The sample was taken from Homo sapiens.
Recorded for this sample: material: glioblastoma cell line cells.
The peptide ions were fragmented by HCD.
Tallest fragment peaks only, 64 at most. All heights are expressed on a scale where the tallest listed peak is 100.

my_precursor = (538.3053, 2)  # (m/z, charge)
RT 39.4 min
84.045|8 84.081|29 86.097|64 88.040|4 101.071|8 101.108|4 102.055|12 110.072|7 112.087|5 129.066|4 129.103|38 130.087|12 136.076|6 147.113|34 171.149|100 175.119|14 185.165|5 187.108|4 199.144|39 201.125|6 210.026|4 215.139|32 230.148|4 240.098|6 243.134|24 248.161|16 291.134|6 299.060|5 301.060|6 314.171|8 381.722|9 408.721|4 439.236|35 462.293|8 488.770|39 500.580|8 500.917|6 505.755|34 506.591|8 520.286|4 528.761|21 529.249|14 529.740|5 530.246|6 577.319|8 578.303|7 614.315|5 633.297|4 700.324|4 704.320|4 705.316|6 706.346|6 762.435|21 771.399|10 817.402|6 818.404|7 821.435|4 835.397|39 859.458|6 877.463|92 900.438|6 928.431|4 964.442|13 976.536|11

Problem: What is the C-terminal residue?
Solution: Lysine [K].

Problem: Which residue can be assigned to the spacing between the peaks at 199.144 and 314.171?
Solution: The match is aspartate (D): gap 115.027, residue mass 115.027.

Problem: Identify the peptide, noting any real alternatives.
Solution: VVDGKDLTTK (99%)

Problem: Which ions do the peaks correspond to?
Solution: 171.149 a2 | 877.463 y8 | 86.097 Imm-L/I | 488.770 y9++ | 199.144 b2 | 129.103 y1-H2O | 439.236 y8++ | 147.113 y1 | 215.139 int. LT | 84.081 Imm-K-NH3 | 762.435 y7 | 248.161 y2 | 130.087 y1-NH3 | 976.536 y9 | 381.722 y7++ | 314.171 b3 | 462.293 y4 | 577.319 y5 | 859.458 y8-H2O | 614.315 b6 | 230.148 y2-H2O | 101.108 Imm-K | 88.040 Imm-D

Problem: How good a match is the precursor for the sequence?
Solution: Calculated m/z 538.3033 implies an error of +3.7 ppm.

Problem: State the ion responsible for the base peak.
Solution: Peak m/z 171.149 -> a2: the first 2 residues (VV), charge 1+, minus CO.